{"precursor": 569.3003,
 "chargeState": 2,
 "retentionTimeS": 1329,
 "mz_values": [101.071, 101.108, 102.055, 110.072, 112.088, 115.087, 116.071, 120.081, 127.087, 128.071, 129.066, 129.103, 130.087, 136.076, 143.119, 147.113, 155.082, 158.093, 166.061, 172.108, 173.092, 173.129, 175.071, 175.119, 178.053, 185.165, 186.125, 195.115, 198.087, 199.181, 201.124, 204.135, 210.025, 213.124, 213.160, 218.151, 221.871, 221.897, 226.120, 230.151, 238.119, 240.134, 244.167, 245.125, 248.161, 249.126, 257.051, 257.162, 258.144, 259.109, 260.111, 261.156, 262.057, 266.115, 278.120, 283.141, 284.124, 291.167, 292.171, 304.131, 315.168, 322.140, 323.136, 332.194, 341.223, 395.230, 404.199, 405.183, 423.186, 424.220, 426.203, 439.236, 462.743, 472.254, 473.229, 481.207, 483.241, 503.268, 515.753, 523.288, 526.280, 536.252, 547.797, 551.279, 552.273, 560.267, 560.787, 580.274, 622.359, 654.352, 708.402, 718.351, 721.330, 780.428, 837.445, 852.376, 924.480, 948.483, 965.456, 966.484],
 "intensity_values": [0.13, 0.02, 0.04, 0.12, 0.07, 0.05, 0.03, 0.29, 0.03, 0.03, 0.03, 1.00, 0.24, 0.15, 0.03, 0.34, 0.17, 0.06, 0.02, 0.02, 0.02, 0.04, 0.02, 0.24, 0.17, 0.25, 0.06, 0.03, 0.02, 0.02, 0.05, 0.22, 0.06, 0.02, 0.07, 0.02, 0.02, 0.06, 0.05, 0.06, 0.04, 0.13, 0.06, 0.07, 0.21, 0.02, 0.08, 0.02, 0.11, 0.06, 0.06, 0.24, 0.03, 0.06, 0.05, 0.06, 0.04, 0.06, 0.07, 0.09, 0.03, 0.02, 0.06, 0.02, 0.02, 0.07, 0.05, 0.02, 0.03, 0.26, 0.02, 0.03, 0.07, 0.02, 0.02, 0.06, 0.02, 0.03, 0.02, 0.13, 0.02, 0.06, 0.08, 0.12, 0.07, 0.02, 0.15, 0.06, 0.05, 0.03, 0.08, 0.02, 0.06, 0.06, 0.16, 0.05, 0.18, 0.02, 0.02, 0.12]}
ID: [+43.0058]-KEGGTVVYGGK
Match probability: 0.99
Mods: carbamylation on the N-terminus
Mass error: +3.0 ppm
Source protein: Alpha-aminoadipic semialdehyde dehydrogenase (ALDH7A1, P49419)
Organism: Homo sapiens
Neutral mass: 1136.586 Da
Ion assignments: {"immonium K": 101.108, "immonium E": 102.055, "y1-H2O+": 129.103, "y1-NH3+": 130.087, "immonium Y": 136.076, "y1+": 147.113, "b1+": 172.108, "y2-H2O+": 186.125, "y2+": 204.135, "GTV-H2O internal": 240.134, "GTV internal": 258.144, "y3+": 261.156, "b2-H2O+": 283.141, "b2-NH3+": 284.124, "GGTV internal": 315.168, "y4+": 424.220, "y5+": 523.288, "parent-NH3++": 560.787, "y6+": 622.359, "y8+": 780.428, "y9+": 837.445, "y10-H2O+": 948.483, "y10+": 966.484}

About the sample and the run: Species sampled: Homo sapiens. Conditions of this sample: material: liver tissue; method: LC-MS/MS, Q Exactive HF. Peptides were generated by digestion with trypsin. Frag. method: HCD.